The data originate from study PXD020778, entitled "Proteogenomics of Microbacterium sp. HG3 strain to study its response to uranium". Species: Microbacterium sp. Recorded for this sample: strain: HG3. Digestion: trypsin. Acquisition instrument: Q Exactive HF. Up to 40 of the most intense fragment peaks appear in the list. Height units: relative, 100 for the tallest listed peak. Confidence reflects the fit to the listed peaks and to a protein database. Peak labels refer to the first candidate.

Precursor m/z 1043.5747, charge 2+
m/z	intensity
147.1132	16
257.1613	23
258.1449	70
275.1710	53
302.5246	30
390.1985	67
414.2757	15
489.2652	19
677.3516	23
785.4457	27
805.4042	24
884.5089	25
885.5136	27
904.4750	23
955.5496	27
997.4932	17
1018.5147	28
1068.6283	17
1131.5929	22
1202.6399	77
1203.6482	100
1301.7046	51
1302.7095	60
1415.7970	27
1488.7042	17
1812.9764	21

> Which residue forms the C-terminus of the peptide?
K, lysine.

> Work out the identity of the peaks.
147.1132	y1
275.1710	y2
390.1985	y3
489.2652	y4
677.3516	y6
805.4042	y7
904.4750	y8
1018.5147	y9
1131.5929	y10
1202.6399	y11
1301.7046	y12
414.2757	b4
785.4457	b7
884.5089	b8
955.5496	b9
1068.6283	b10
257.1613	y2-H2O
258.1449	y2-NH3
885.5136	b8 iso1
1203.6482	y11 iso1
1302.7095	y12 iso1

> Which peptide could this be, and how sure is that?
1. KLTAEELVALNVQSTVDQK [almost certain, 99%]

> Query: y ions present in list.
y1, y2, y3, y4, y6, y7, y8, y9, y10, y11 and y12.

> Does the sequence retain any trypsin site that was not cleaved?
Cleavage did not occur after K1; the total is 1.